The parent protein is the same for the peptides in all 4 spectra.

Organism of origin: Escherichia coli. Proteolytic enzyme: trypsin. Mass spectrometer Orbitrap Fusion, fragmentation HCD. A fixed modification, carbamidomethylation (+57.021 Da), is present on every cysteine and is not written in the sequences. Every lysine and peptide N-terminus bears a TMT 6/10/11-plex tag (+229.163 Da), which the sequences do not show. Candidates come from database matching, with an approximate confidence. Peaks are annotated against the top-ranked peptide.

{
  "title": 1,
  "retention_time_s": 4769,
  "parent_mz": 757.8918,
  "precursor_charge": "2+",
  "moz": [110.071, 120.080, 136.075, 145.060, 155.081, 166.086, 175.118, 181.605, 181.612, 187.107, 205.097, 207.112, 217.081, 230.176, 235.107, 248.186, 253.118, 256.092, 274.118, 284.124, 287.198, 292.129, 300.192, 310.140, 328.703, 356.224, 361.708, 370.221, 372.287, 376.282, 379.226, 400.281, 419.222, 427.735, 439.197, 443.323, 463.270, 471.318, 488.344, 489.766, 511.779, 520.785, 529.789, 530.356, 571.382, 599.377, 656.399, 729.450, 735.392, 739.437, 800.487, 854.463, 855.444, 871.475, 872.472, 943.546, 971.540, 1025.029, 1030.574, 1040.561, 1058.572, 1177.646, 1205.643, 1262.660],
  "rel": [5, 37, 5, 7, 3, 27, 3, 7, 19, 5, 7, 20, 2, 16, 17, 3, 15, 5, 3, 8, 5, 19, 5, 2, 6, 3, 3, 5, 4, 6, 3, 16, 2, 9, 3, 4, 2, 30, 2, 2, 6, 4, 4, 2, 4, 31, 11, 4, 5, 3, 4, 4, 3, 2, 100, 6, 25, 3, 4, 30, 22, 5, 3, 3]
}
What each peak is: 166.09 y(1), 253.12 y(2), 310.14 y(3), 400.28 b(2), 471.32 b(3), 599.38 b(4), 656.40 b(5), 872.47 b(7), 971.54 b(8), 1058.57 b(9), 1205.64 b(10), 1262.66 b(11), 235.11 y(2)-H2O, 292.13 y(3)-H2O, 439.20 y(4)-H2O, 739.44 b(6)-H2O, 854.46 b(7)-H2O, 855.44 b(7)-NH3, 1040.56 b(9)-H2O, 372.29 a(2), 443.32 a(3), 571.38 a(4), 943.55 a(8), 1030.57 a(9), 1177.65 a(10), 145.06 int GS, 187.11 int VS, 205.10 int FG, 217.08 int TD, 120.08 immonium F
Top candidate: GLAQGTDVSFGSF
Match confidence: 99%

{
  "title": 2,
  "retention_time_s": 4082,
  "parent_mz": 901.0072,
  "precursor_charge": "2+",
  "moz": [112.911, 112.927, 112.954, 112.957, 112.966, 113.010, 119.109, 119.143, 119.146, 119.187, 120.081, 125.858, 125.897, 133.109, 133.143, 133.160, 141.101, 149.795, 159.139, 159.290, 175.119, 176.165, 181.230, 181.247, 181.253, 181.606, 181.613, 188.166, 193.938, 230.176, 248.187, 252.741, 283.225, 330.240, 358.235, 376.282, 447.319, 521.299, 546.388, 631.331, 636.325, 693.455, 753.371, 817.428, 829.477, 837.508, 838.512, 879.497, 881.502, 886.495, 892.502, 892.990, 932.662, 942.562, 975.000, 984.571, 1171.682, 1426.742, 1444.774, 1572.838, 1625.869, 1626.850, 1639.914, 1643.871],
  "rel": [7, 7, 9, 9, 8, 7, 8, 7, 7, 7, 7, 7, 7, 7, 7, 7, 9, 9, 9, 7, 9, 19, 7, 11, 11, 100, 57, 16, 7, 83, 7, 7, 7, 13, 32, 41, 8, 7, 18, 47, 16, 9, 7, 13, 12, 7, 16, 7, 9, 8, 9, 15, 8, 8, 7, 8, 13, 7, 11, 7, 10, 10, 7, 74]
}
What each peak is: 376.28 y(1), 546.39 y(3), 693.46 y(4), 837.51 y(6), 984.57 y(7), 358.24 b(1), 631.33 b(4), 817.43 b(6), 1426.74 y(12)-NH3, 330.24 a(1), 892.50 parent-NH3^2, 120.08 immonium F
Top candidate: QGTDVSFGSFGLK
Match confidence: 99%

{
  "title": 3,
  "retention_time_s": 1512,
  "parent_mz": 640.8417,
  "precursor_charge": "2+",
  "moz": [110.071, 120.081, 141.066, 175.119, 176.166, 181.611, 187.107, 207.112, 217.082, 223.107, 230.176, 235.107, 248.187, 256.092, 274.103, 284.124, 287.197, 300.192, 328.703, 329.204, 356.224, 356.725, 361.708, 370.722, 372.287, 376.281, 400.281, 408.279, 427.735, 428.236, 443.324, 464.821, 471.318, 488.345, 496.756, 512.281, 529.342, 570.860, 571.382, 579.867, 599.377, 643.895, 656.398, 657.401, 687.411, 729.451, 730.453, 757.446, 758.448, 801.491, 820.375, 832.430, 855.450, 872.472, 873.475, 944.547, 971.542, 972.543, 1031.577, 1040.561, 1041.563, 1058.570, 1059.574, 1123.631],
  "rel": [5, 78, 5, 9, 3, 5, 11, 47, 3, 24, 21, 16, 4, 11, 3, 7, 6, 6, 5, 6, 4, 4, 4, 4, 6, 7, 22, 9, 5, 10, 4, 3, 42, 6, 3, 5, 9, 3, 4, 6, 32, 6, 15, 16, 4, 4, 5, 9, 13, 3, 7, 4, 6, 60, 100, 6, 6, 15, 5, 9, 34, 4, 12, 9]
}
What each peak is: 223.11 y(2), 287.20 b(1), 400.28 b(2), 471.32 b(3), 599.38 b(4), 656.40 b(5), 757.45 b(6), 872.47 b(7), 971.54 b(8), 1058.57 b(9), 855.45 b(7)-NH3, 1040.56 b(9)-H2O, 1041.56 b(9)-NH3, 372.29 a(2), 443.32 a(3), 571.38 a(4), 729.45 a(6), 256.09 int GTD-H2O, 274.10 int GTD, 120.08 immonium F
Top candidate: GLAQGTDVSFG
Match confidence: 99%

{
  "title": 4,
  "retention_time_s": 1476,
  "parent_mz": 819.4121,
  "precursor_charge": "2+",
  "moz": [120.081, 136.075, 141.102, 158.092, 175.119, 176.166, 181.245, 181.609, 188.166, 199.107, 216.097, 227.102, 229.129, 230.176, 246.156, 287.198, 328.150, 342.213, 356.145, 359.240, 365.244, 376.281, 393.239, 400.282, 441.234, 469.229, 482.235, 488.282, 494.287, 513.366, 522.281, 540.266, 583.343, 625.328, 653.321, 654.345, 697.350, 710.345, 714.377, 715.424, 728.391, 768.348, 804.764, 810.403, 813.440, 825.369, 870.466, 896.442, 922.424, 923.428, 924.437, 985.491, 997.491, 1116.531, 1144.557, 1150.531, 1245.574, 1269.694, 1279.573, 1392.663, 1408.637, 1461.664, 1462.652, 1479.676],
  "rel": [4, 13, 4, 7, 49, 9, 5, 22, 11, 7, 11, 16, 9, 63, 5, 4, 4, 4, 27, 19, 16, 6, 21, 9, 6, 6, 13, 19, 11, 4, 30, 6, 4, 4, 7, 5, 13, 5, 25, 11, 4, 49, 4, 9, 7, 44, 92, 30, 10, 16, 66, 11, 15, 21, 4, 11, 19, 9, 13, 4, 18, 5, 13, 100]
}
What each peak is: 175.12 y(1), 246.16 y(2), 359.24 y(3), 488.28 y(4), 714.38 y(6), 813.44 y(7), 870.47 y(8), 985.49 y(9), 1116.53 y(10), 1245.57 y(11), 393.24 b(1), 522.28 b(2), 653.32 b(3), 768.35 b(4), 825.37 b(5), 924.44 b(6), 1150.53 b(8), 1279.57 b(9), 1392.66 b(10), 158.09 y(1)-NH3, 229.13 y(2)-NH3, 342.21 y(3)-NH3, 697.35 y(6)-NH3, 365.24 a(1), 494.29 a(2), 625.33 a(3), 896.44 a(6), 810.40 parent-H2O^2, 199.11 int PE-CO, 227.10 int PE, 356.15 int PEE, 469.23 int PEEL, 540.27 int PEELA, 136.08 immonium Y
Top candidate: YEMDGVPEELAR
Match confidence: 99%

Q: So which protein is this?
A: Large ribosomal subunit protein uL16 (rplP, P0ADY9).

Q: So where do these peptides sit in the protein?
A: GLAQGTDVSFG (19-29), GLAQGTDVSFGSF (19-31), QGTDVSFGSFGLK (22-34), YEMDGVPEELAR (103-114).

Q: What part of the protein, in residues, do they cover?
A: Residues covered: 28; residues in the protein: 136; coverage: 21%.